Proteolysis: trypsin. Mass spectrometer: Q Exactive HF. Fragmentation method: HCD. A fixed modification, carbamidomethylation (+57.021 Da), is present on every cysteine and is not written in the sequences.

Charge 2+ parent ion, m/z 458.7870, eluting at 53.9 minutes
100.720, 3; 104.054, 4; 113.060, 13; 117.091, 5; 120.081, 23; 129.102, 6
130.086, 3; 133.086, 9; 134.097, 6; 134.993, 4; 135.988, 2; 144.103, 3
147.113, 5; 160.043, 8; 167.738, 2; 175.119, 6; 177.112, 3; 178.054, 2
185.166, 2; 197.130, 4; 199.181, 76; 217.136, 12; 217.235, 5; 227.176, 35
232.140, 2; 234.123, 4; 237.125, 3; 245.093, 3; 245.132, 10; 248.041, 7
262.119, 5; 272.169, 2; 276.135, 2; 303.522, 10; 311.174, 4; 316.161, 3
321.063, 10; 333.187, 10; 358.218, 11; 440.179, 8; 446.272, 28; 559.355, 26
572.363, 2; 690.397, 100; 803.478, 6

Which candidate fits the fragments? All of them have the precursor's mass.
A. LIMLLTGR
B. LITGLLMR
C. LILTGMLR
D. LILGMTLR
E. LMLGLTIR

A
Tally of matched b and y ions: 9 for A, 4 for B, 4 for C, 4 for D and 5 for E.

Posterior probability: 0.99
Annotation: 175.119 y1 | 232.140 y2 | 333.187 y3 | 446.272 y4 | 559.355 y5 | 690.397 y6 | 803.478 y7 | 227.176 b2 | 358.218 b3 | 316.161 y3-NH3 | 199.181 a2 | 217.136 internal-IM-CO | 245.132 internal-IM | 104.054 imm M